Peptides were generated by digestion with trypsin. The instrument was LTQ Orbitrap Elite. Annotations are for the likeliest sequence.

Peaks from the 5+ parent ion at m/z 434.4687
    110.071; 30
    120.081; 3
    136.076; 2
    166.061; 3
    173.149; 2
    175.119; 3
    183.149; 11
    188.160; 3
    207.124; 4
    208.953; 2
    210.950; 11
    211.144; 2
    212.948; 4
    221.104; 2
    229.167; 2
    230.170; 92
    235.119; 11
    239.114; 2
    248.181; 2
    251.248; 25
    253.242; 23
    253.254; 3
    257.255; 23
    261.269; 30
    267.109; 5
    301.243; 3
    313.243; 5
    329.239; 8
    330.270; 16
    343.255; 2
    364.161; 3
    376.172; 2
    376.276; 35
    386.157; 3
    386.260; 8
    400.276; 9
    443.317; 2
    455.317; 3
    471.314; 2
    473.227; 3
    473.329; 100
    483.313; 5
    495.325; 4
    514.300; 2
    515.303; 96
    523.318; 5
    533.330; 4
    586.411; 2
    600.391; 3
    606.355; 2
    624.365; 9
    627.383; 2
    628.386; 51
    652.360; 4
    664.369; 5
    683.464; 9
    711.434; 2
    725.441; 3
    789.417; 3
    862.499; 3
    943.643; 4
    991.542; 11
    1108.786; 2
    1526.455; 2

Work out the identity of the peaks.
* 376.276 = y1
* 473.329 = y2
* 586.411 = y3
* 683.464 = y4
* 329.239 = b1
* 400.276 = b2
* 515.303 = b3
* 628.386 = b4
* 725.441 = b5
* 862.499 = b6
* 991.542 = b7
* 455.317 = y2-H2O
* 301.243 = a1
* 600.391 = a4
* 183.149 = internal LP-CO
* 207.124 = internal PH-CO
* 211.144 = internal LP
* 235.119 = internal PH
* 239.114 = internal HE-CO
* 267.109 = internal HE
* 364.161 = internal PHE
* 495.325 = internal HK(tmt)
* 606.355 = internal EHK(tmt)-H2O
* 624.365 = internal EHK(tmt)
* 110.071 = immonium H
* 230.170 = whole tag

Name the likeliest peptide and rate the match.
(tmt)-VADLPHEHK(tmt)PLPK(tmt) (firm)

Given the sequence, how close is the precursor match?
The calculated value is m/z 434.4690, and the resulting error is -0.7 ppm.

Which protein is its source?
non-specific serine/threonine protein kinase (MGAL_10B034159, A0A8B6E2E6), residues 22 to 34.

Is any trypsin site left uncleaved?
There are none.